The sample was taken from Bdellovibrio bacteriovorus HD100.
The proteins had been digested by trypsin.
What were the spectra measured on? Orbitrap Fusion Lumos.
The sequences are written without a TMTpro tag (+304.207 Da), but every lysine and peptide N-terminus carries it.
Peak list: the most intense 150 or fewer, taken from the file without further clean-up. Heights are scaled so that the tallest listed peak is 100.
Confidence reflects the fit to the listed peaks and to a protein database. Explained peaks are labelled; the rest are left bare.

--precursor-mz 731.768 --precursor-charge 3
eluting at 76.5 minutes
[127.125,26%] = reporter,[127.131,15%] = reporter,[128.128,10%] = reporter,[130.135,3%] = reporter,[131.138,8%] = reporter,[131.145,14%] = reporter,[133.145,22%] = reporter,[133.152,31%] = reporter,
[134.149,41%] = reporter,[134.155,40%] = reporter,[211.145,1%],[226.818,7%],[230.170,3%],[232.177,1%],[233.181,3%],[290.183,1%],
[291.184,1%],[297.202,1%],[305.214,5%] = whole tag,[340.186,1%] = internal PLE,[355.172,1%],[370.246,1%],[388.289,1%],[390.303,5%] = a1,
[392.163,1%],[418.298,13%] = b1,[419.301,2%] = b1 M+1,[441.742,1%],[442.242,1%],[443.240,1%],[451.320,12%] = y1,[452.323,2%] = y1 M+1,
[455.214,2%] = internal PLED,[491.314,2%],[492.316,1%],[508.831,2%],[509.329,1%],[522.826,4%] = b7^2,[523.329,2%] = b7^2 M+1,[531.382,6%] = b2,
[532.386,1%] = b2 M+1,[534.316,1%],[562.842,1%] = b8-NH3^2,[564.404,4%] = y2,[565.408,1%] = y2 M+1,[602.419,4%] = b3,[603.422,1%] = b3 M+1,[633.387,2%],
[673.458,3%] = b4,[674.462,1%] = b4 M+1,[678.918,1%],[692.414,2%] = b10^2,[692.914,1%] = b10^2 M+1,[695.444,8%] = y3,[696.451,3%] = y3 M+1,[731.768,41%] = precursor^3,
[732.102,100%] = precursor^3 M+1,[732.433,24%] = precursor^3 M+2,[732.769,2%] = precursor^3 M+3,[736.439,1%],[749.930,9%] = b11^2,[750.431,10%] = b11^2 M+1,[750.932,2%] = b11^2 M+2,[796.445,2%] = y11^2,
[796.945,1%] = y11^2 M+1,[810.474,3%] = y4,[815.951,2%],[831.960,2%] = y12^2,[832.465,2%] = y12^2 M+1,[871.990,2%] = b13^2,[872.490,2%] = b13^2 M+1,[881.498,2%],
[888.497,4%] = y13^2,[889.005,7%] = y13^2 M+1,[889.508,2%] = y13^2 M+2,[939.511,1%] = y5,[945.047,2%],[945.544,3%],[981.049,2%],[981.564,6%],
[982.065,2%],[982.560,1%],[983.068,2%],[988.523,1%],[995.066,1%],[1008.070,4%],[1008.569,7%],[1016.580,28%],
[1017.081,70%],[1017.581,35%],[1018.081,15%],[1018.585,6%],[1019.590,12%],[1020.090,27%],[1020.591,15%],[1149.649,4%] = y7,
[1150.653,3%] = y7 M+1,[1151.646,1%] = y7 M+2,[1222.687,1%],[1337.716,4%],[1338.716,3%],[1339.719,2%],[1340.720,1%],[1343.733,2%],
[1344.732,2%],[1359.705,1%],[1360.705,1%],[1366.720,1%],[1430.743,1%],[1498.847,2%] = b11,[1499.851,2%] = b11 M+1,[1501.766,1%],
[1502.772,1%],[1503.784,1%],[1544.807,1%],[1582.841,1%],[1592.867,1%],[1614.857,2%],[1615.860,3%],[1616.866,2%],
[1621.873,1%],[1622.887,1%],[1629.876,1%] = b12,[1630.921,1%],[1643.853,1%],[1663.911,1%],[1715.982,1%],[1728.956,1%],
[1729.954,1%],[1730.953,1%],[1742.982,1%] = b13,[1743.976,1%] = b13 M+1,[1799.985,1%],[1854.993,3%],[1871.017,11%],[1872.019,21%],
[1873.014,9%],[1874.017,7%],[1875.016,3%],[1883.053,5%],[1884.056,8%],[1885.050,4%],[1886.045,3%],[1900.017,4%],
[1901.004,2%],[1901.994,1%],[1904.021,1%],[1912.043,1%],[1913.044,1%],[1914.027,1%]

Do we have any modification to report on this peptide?
No, there is none to report.

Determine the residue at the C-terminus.
Lysine (K).

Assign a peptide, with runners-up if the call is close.
IIAATNRPLEDMIK 99%

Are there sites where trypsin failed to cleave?
None were missed.

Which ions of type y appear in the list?
y1, y2, y3, y4, y5, y7, y11, y12 and y13.

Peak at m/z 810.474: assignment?
m/z 810.474: y4, the last 4 residues (DMIK), charge 1+.